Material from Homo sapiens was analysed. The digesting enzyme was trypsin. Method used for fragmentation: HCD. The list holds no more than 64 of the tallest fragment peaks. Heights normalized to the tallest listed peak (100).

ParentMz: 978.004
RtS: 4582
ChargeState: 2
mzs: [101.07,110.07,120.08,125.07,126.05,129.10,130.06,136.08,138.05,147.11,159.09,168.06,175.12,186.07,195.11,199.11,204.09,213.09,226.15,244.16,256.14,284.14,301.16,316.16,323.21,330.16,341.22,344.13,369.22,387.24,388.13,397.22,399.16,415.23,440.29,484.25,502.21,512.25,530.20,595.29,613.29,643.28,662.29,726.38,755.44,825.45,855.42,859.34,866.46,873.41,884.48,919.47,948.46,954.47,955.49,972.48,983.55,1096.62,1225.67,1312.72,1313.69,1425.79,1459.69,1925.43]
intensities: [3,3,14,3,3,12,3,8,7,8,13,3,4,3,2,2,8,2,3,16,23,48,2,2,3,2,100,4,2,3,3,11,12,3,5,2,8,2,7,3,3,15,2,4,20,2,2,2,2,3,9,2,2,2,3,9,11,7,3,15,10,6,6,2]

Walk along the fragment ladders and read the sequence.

Since the precursor at m/z 978.004 has charge 2+, its neutral mass is 1953.993 Da.

y ladder, starting at 19.018 for water plus a proton, read from the C-terminus:
y1 147.11: +128.09 = K
y2 244.16: +97.05 = P
y3 341.22: +97.06 = P
y4 440.29: +99.07 = V
y ion 755.44: +315.15 = an unresolved gap
y ion 884.48: +129.04 = E
y ion 983.55: +99.07 = V
y ion 1096.62: +113.07 = L/I
y ion 1225.67: +129.05 = E
y ion 1312.72: +87.05 = S
y ion 1425.79: +113.07 = L/I
Last y ion to whole peptide (MH+): 529.21 = an unresolved gap

b ions, from the N-terminus, starting at a proton (1.007):
b ion 344.13: +343.12 = an unresolved gap
b ion 530.20: +186.07 = W
b ion 643.28: +113.08 = L/I

That gives (343.12 Da)WLSELVE(315.15 Da)VPPK; these steps do not settle the rest. L stands for leucine or isoleucine, which have the same mass.

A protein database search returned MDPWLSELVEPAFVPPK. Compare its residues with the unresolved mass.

Gap 343.12 -> MDP (343.120)
Gap 315.15 -> PAF (315.158)
Total: 1953.991 Da calculated, 1953.993 Da from the precursor.

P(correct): 0.99
Fragment assignments: immonium F 120.08, y1-H2O 129.10, y1 147.11, immonium W 159.09, int(PP) 195.11, int(DP) 213.09, y2-H2O 226.15, y2 244.16, int(PW-CO) 256.14, int(PW) 284.14, int(PAF) 316.16, y3-H2O 323.21, int(LSE) 330.16, y3 341.22, b3 344.13, int(PWL) 397.22, int(DPW) 399.16, int(PAFV) 415.23, y4 440.29, int(PWLS) 484.25, a4 502.21, b4 530.20, b5 643.28, int(PWLSEL) 726.38, y7 755.44, y8-H2O 866.46, y8 884.48, y9 983.55, y10 1096.62, y11 1225.67, y12 1312.72, y13 1425.79